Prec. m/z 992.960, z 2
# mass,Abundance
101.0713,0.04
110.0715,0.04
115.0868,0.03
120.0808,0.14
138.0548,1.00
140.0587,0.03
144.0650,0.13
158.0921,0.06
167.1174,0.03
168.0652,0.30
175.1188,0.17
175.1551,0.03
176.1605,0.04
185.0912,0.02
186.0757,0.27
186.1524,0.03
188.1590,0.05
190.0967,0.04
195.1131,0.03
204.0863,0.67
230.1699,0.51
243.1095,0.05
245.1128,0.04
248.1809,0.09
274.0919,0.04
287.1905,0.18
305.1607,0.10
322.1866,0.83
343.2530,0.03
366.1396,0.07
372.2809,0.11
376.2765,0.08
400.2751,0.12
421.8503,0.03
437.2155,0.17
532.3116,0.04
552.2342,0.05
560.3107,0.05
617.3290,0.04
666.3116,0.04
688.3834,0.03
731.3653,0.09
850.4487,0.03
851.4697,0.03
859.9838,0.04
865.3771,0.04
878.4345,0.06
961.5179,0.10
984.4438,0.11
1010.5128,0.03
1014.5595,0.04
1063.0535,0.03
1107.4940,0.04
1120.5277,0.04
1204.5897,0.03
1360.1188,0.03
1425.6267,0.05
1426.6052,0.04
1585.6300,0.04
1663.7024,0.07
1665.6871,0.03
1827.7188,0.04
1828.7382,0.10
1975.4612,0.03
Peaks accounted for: 175.12 -> y1 | 322.19 -> y2 | 437.22 -> y3 | 552.23 -> y4 | 865.38 -> y7 | 1107.49 -> y9 | 1425.63 -> y12 | 1585.63 -> y13 | 287.19 -> b1 | 400.28 -> b2 | 560.31 -> b3 | 617.33 -> b4 | 731.37 -> b5 | 878.43 -> b6 | 1120.53 -> b8 | 1663.70 -> b13 | 158.09 -> y1-NH3 | 305.16 -> y2-NH3 | 372.28 -> a2 | 532.31 -> a3 | 984.44 -> precursor-NH3^2 | 101.07 -> immonium Q | 120.08 -> immonium F | 230.17 -> cleaved tag
Assignment: (tmt)-GLC(cam)GNFNQNQADDFR
Conf.: 99%
Alternatives: n/a
Formula: C80[13C]4H126N25[15N]O28S
Theoretical neutral mass: 1983.9060 Da
Intensity explained: 45%
Bonds covered: 11 of 14
Protein match: VWFD domain-containing protein (A0A3Q2HF40)
Organism: Equus caballus
Order not fixed by the main ion series: N7-Q8, N9-A11

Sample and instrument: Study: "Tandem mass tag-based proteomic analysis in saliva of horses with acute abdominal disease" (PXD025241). organism=Equus caballus. Conditions of this sample: material: saliva; mixed conditions: acute abdominal disease and healthy horses with pooled internal standard. Protein digestion was performed with trypsin. Spectra from Q Exactive Plus.